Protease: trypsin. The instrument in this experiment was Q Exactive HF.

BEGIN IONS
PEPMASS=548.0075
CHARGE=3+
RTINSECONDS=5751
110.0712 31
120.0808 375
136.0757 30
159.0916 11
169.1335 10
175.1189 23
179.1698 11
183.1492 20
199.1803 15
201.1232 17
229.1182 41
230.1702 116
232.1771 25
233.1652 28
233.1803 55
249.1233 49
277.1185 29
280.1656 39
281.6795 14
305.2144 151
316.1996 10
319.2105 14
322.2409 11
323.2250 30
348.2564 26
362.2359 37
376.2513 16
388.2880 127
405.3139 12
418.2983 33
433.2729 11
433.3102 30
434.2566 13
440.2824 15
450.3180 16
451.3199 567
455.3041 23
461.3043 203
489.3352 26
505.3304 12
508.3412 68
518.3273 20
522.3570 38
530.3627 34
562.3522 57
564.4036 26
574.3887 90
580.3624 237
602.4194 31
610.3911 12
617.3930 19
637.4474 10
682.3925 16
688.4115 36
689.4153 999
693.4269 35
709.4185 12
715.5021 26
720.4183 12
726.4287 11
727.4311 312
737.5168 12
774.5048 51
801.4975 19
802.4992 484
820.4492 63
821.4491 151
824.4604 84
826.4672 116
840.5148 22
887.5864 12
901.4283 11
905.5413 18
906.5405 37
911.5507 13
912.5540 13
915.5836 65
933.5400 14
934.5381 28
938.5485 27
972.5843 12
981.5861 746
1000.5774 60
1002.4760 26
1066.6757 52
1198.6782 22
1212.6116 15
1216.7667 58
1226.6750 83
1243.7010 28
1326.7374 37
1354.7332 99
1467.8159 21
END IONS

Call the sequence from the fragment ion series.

Precursor: m/z 548.0075; charge: 3+; neutral mass: 1641.001 Da.

y series, C-terminal end first, starting from the mass of water plus a proton (19.018):
y1 451.3199: +432.3021 = K(+304.21)
y2 580.3624: +129.0425 = E
y3 727.4311: +147.0687 = F
y4 840.5148: +113.0837 = L/I
From the end of the y ladder to the whole peptide (MH+): 801.49 = a stretch of undetermined residues

b ladder from the N-terminus, baseline proton = 1.007:
b1 362.2359: +361.2286 = G with the terminal +304.21
b2 461.3043: +99.0684 = V
b3 574.3887: +113.0844 = L/I
b4 689.4153: +115.0266 = D
b5 802.4992: +113.0839 = L/I
b6 915.5836: +113.0844 = L/I
From the end of the b ladder to the whole peptide (MH+, less water): 708.41 = a stretch of undetermined residues

The matched sequence, [+304.2071]-GVIDLIFEK[+304.2071], has a theoretical mass of 1641.000 Da. These steps cannot tell L from I.

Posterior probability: 0.99
Labelled peaks:
  451.3199 y1
  580.3624 y2
  727.4311 y3
  840.5148 y4
  362.2359 b1
  461.3043 b2
  574.3887 b3
  689.4153 b4
  802.4992 b5
  915.5836 b6
  562.3522 y2-H2O
  281.6795 y2-H2O 2+
  709.4185 y3-H2O
  433.3102 a2
  774.5048 a5
  887.5864 a6
  201.1232 int ID-CO
  229.1182 int ID
  249.1233 int FE-CO
  277.1185 int FE
  120.0808 imm(F)
  305.2144 tag ion